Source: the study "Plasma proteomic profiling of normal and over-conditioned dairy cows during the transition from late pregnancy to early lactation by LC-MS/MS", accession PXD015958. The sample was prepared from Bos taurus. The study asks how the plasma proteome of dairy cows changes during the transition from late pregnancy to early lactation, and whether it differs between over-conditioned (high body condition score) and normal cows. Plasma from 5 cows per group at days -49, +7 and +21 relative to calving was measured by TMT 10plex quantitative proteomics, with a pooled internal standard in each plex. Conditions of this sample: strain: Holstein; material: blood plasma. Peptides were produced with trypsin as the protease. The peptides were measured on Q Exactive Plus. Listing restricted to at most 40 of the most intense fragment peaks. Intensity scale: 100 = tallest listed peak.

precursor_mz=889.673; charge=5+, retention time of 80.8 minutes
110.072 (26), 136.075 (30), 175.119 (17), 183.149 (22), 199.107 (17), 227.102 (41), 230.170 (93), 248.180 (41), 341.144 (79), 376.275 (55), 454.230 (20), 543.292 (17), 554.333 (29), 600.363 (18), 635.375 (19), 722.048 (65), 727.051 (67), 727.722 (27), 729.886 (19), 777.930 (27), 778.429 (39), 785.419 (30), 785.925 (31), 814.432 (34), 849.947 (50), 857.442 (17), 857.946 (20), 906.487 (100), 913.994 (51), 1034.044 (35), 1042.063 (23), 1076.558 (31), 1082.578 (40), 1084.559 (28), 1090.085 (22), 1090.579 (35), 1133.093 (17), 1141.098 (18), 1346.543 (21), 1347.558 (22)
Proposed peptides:
1. [TMT6plex]-SHC[Carbamidomethyl]IAEVEK[TMT6plex]DAIP[Oxidation]ENLPPLTADFAEDK[TMT6plex]DVC[Carbamidomethyl]K[TMT6plex] 0.25
2. [TMT6plex]-SHC[Carbamidomethyl]IAEVEK[TMT6plex]DAIPENLP[Oxidation]PLTADFAEDK[TMT6plex]DVC[Carbamidomethyl]K[TMT6plex] 0.10
Same sequence; the site is what is uncertain.
Precursor neutral mass: 4443.329 Da
Annotated peaks (first sequence): 906.487 [b12(2+)]; 230.170 [whole tag]; 722.048 [y15(3+)]; 376.275 [y1]; 849.947 [b11(2+)]; 1082.578 [y15(2+)]; 1034.044 [y14(2+)]; 814.432 [b10(2+)]; 785.925 [y9(2+) M+1]; 785.419 [y9(2+)]; 554.333 [y5(2+)]; 1084.559 [b15(2+)]; 110.072 [imm H]; 454.230 [internal-ENLP]; 635.375 [y3]; 1141.098 [b16(2+)]; 543.292 [b10(3+)]